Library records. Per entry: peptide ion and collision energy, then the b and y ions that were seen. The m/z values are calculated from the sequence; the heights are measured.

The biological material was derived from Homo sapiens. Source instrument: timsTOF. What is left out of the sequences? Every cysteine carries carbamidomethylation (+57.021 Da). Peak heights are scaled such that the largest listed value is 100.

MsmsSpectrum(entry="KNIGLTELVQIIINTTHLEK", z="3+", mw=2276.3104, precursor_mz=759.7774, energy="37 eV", ms2=[(356.229,45,"b(3)"),(389.239,55,"y(3)"),(484.792,100,"b(9)(2+)"),(526.335,50,"b(5)"),(548.822,92,"b(10)(2+)"),(591.348,85,"y(10)(2+)"),(605.364,69,"b(11)(2+)"),(627.346,22,"y(5)"),(661.906,77,"b(12)(2+)"),(728.394,31,"y(6)"),(756.425,73,"b(7)"),(761.454,72,"y(13)(2+)"),(842.437,37,"y(7)"),(869.509,38,"b(8)"),(933.041,42,"y(16)(2+)"),(945.046,54,"b(17)(2+)"),(955.521,8,"y(8)"),(968.578,49,"b(9)"),(1066.110,57,"b(19)(2+)"),(1068.605,40,"y(9)"),(1096.636,72,"b(10)"),(1181.689,31,"y(10)"),(1209.720,28,"b(11)"),(1309.747,24,"y(11)")])

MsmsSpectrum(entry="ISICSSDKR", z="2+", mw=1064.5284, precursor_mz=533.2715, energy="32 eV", ms2=[(201.123,1,"b(2)"),(303.214,12,"y(2)"),(314.207,4,"b(3)"),(418.241,6,"y(3)"),(474.238,8,"b(4)"),(505.273,7,"y(4)"),(592.305,46,"y(5)"),(752.336,100,"y(6)"),(763.329,6,"b(7)"),(865.420,27,"y(7)"),(952.452,29,"y(8)")])

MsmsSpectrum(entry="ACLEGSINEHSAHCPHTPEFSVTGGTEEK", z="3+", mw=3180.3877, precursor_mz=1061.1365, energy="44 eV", ms2=[(232.075,70,"b(2)"),(506.246,54,"y(4)"),(620.289,84,"y(6)"),(808.384,53,"y(15)(2+)"),(900.881,68,"b(16)(2+)"),(951.404,100,"b(17)(2+)"),(956.928,99,"y(17)(2+)")])

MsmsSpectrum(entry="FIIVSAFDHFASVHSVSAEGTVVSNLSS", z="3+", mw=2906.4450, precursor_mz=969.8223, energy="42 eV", ms2=[(261.160,23,"b(2)"),(306.166,31,"y(3)"),(374.244,42,"b(3)"),(420.209,27,"y(4)"),(473.312,15,"b(4)"),(507.241,29,"y(5)"),(589.306,18,"b(10)(2+)"),(606.309,39,"y(6)"),(705.378,19,"y(7)"),(737.363,34,"y(15)(2+)"),(806.425,21,"y(8)"),(829.920,44,"b(15)(2+)"),(830.413,60,"y(17)(2+)"),(863.447,38,"y(9)"),(879.454,45,"b(16)(2+)"),(958.489,100,"b(18)(2+)"),(1007.995,48,"y(20)(2+)"),(1023.010,69,"b(19)(2+)"),(1051.521,41,"b(20)(2+)"),(1063.527,34,"y(11)"),(1102.045,55,"b(21)(2+)"),(1151.579,25,"b(22)(2+)"),(1201.113,66,"b(23)(2+)"),(1218.077,40,"y(24)(2+)"),(1244.629,85,"b(24)(2+)"),(1301.651,61,"b(25)(2+)"),(1358.193,62,"b(26)(2+)")])

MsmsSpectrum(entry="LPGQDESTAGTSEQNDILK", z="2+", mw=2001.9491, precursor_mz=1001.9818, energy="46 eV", ms2=[(396.224,75,"b(4)"),(511.251,100,"b(5)"),(727.326,98,"b(7)"),(828.373,97,"b(8)"),(899.411,65,"b(9)"),(1175.590,88,"y(11)"),(1276.638,90,"y(12)")])

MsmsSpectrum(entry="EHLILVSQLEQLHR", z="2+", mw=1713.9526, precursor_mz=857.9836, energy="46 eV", ms2=[(267.109,87,"b(2)"),(380.193,76,"b(3)"),(425.262,51,"y(3)"),(493.277,58,"b(4)"),(553.320,55,"y(4)"),(606.361,61,"b(5)"),(682.363,99,"y(5)"),(705.429,44,"b(6)"),(795.447,60,"y(6)"),(1010.538,39,"y(8)"),(1109.606,100,"y(9)"),(1222.690,46,"y(10)"),(1290.705,46,"b(11)"),(1448.858,23,"y(12)")])

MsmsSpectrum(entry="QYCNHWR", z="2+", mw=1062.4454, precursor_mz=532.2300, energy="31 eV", ms2=[(361.198,54,"y(2)"),(498.257,40,"y(3)"),(612.300,90,"y(4)"),(703.262,17,"b(5)"),(772.331,100,"y(5)"),(935.394,35,"y(6)")])

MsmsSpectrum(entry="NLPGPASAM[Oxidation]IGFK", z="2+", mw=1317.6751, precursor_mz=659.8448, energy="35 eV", ms2=[(294.181,50,"y(2)"),(351.203,100,"y(3)"),(382.208,20,"b(4)"),(464.287,33,"y(4)"),(550.298,46,"b(6)"),(611.322,68,"y(5)"),(637.330,95,"b(7)"),(708.367,94,"b(8)"),(840.428,24,"y(8)"),(855.403,36,"b(9)"),(968.487,80,"b(10)"),(994.503,20,"y(10)"),(1091.555,20,"y(11)")])

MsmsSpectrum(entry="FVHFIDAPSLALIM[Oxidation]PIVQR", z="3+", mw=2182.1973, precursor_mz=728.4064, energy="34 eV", ms2=[(436.755,60,"y(7)(2+)"),(493.297,80,"y(8)(2+)"),(515.330,44,"y(4)"),(531.271,21,"b(4)"),(564.298,58,"b(10)(2+)"),(599.816,97,"b(11)(2+)"),(612.383,36,"y(5)"),(644.355,34,"b(5)"),(656.358,37,"b(12)(2+)"),(712.900,36,"b(13)(2+)"),(759.382,100,"b(6)"),(759.418,35,"y(6)"),(830.420,39,"b(7)"),(872.502,33,"y(7)"),(985.586,41,"y(8)"),(1014.504,38,"b(9)"),(1127.588,7,"b(10)"),(1198.625,27,"b(11)"),(1256.740,34,"y(11)"),(1311.710,7,"b(12)")])

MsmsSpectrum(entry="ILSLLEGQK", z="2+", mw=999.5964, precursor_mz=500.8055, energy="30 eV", ms2=[(314.207,69,"b(3)"),(332.193,24,"y(3)"),(461.235,41,"y(4)"),(574.320,21,"y(5)"),(687.404,13,"y(6)"),(774.436,100,"y(7)"),(887.520,63,"y(8)")])

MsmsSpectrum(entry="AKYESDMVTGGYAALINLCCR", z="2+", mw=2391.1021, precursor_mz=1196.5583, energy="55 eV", ms2=[(363.203,48,"b(3)"),(492.245,100,"b(4)"),(495.180,91,"y(3)"),(579.277,35,"b(5)"),(608.264,20,"y(4)"),(694.304,59,"b(6)"),(722.307,40,"y(5)"),(825.345,43,"b(7)"),(835.391,90,"y(6)"),(924.413,39,"b(8)"),(948.475,52,"y(7)"),(1019.513,8,"y(8)"),(1025.461,38,"b(9)"),(1082.482,49,"b(10)"),(1090.550,26,"y(9)"),(1253.613,15,"y(10)"),(1310.634,38,"y(11)"),(1367.656,38,"y(12)"),(1373.604,56,"b(13)")])

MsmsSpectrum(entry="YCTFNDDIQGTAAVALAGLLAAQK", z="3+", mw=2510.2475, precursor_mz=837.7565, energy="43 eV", ms2=[(275.171,97,"y(2)"),(324.101,80,"b(2)"),(346.208,94,"y(3)"),(417.246,54,"y(4)"),(425.149,45,"b(3)"),(530.330,85,"y(5)"),(572.217,100,"b(4)"),(700.435,82,"y(7)"),(771.472,69,"y(8)"),(801.287,85,"b(6)"),(884.556,77,"y(9)"),(916.314,53,"b(7)"),(955.594,69,"y(10)"),(1029.398,46,"b(8)"),(1157.457,53,"b(9)")])

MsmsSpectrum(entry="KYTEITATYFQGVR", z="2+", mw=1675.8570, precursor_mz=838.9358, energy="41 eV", ms2=[(292.166,34,"b(2)"),(522.256,100,"b(4)"),(606.336,52,"y(5)"),(635.340,51,"b(5)"),(736.388,29,"b(6)"),(769.399,45,"y(6)"),(807.425,51,"b(7)"),(870.447,49,"y(7)"),(908.472,68,"b(8)"),(941.484,59,"y(8)"),(1042.532,49,"y(9)"),(1071.536,25,"b(9)"),(1155.616,63,"y(10)"),(1284.658,22,"y(11)")])

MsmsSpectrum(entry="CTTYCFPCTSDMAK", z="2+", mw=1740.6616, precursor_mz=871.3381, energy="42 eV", ms2=[(262.086,35,"b(2)"),(349.190,28,"y(3)"),(363.133,100,"b(3)"),(464.217,20,"y(4)"),(551.249,63,"y(5)"),(686.227,19,"b(5)"),(812.328,15,"y(7)"),(833.296,21,"b(6)"),(909.380,33,"y(8)"),(1056.449,32,"y(9)"),(1191.427,37,"b(9)")])